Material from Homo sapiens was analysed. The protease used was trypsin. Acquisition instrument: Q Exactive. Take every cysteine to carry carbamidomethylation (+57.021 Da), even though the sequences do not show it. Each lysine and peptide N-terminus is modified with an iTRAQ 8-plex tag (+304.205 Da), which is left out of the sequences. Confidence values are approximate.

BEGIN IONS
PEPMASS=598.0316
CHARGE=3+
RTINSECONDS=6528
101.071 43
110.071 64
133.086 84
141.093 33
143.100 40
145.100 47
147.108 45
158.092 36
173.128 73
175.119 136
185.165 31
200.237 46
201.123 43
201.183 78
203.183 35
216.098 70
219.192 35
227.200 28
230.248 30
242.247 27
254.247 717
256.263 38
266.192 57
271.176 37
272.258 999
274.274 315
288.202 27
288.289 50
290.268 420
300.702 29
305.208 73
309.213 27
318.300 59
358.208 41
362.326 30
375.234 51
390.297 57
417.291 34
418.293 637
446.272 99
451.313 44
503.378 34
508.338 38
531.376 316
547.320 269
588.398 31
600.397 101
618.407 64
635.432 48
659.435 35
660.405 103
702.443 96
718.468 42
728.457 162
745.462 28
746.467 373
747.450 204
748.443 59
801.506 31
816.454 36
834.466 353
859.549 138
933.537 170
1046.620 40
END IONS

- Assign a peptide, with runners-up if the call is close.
  LISQIVSSITASLR
Probability correct: 99%

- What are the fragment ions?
  175.119 is y1 +R | 288.202 is y2 +L | 375.234 is y3 +S | 446.272 is y4 +A | 547.320 is y5 +T | 660.405 is y6 +I | 834.466 is y8 +SS | 933.537 is y9 +V | 1046.620 is y10 +I | 418.293 is b1 +L | 531.376 is b2 +I | 618.407 is b3 +S | 746.467 is b4 +Q | 859.549 is b5 +I | 158.092 is y1-NH3 | 271.176 is y2-NH3 | 358.208 is y3-NH3 | 816.454 is y8-H2O | 600.397 is b3-H2O | 728.457 is b4-H2O | 390.297 is a1 | 503.378 is a2 | 173.128 is int IS-CO | 201.123 is int IS | 216.098 is int SQ | 101.071 is imm Q

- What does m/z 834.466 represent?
  The signal at m/z 834.466 corresponds to y8, namely the last 8 residues (SSITASLR), charge 1+.